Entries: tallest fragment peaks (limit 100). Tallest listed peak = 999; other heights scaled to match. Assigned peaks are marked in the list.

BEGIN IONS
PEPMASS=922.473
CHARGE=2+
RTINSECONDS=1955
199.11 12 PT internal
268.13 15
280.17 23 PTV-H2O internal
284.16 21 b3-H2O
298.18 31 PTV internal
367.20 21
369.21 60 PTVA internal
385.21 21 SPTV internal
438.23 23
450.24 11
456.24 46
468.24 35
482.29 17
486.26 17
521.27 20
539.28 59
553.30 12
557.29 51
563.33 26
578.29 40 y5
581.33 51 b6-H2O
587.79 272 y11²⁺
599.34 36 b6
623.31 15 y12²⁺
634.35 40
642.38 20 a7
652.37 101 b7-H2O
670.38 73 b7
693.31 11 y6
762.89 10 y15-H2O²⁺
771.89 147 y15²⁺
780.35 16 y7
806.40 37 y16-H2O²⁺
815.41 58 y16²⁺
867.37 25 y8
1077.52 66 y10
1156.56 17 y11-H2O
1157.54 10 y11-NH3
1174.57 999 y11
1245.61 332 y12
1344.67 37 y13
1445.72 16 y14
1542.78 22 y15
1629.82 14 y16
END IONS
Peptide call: ITSPTVAPPLSSDTSTNR (0.99)
PTMs: none; Molecular formula: C77H130N22O30; Theoretical neutral mass: 1842.9323 Da; Measured neutral mass: 1842.931 Da; Order not fixed by the main ion series: I1-T2, P9-L10, T14-R18

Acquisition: Sample details: run type: standard. The spectra were recorded with HCD fragmentation. Source: synthetic peptides.